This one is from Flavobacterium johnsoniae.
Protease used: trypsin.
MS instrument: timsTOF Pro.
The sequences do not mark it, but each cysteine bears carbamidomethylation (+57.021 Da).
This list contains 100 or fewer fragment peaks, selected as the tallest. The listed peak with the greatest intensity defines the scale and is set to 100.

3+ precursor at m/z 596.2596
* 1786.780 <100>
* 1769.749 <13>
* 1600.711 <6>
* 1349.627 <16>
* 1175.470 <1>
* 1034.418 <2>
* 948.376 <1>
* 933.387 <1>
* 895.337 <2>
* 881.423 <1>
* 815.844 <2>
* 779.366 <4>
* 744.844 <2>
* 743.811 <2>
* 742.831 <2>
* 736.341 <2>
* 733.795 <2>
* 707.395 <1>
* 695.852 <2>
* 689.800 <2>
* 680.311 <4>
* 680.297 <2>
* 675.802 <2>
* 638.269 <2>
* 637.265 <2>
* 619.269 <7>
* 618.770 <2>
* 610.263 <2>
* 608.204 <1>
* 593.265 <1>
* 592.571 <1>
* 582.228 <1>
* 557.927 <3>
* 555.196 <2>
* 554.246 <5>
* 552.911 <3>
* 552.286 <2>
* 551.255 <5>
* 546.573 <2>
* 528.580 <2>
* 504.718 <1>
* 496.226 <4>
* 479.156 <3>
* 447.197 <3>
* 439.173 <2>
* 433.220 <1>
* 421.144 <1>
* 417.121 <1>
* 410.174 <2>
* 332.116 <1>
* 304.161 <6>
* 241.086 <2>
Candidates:
1. N[Deamidated]ANHIEVDCSARDER [70%]
2. NAN[Deamidated]HIEVDCSARDER [15%]
3. other [15%]
Neutral mass: 1785.757 Da
Fragment assignments (top candidate): 304.161 = y2+, 447.197 = y7++, 554.246 = y9++, 618.770 = y10++, 496.226 = y12+++, 1600.711 = y13+, 551.255 = b5+, 680.297 = b6+, 779.366 = b7+, 421.144 = b4-NH3+, 675.802 = b12-H2O++, 733.795 = b13-NH3++, 1786.780 = prec+